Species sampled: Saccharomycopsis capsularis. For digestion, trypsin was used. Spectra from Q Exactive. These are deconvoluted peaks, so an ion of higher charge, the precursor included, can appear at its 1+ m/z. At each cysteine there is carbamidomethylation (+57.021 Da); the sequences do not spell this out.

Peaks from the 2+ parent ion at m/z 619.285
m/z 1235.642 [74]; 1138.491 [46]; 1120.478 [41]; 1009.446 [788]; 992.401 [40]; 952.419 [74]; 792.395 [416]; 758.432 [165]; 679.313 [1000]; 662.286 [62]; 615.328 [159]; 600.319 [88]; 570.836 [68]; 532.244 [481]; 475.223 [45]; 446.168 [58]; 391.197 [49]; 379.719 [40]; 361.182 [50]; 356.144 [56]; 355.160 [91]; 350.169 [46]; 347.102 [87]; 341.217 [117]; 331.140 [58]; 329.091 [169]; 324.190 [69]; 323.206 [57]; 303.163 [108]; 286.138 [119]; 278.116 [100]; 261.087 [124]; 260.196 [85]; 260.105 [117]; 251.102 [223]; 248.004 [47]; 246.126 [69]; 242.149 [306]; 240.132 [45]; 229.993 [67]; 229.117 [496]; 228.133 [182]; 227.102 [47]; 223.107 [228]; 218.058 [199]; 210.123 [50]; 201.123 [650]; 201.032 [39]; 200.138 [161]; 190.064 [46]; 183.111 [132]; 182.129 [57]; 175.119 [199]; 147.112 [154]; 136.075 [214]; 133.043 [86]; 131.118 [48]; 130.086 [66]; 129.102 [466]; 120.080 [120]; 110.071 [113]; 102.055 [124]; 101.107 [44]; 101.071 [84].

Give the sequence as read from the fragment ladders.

The precursor ion at m/z 619.285 carries charge 2+, so its neutral mass is 1236.555 Da.

Reading from the C-terminal end, the y series starts at water plus a proton (19.018):
y1 175.119: +156.101 = R
y? 361.182: +186.063 = a gap that may be W, or A + D, or E + G (this step gives no order)
y? 475.223: +114.041 = N
y? 532.244: +57.021 = G
y? 679.313: +147.069 = F
y? 792.395: +113.082 = L/I
y? 952.419: +160.024 = C(+57.02)
y? 1009.446: +57.027 = G
y? 1138.491: +129.045 = E
Final y -> MH+: 99.07 = V

Reading from the N-terminal end, the b series starts at a proton (1.007):
b2 229.117: +228.110 = a gap that may be D + L/I, or E + V, or M + P (this step gives no order)
b3 286.138: +57.021 = G
b4 446.168: +160.030 = C(+57.02)

The steps fix VEGCLFGN{186.063}R, where a mass stands for residues that they leave open. L = Leu or Ile.

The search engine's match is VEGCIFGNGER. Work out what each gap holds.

The gap of 186.063 is GE, calculated 186.064.
Total: 1236.556 Da calculated, 1236.555 Da from the precursor.

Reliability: 0.99
Explained peaks: 175.12 is y1; 361.18 is y3; 475.22 is y4; 532.24 is y5; 679.31 is y6; 792.40 is y7; 952.42 is y8; 1009.45 is y9; 1138.49 is y10; 229.12 is b2; 286.14 is b3; 446.17 is b4; 662.29 is y6-17; 1120.48 is y10-18; 201.12 is a2; 190.06 is int GC-28; 218.06 is int GC; 329.09 is int EGC-18; 331.14 is int GCI; 347.10 is int EGC; 102.06 is immonium E; 120.08 is immonium F; 133.04 is immonium C(cam)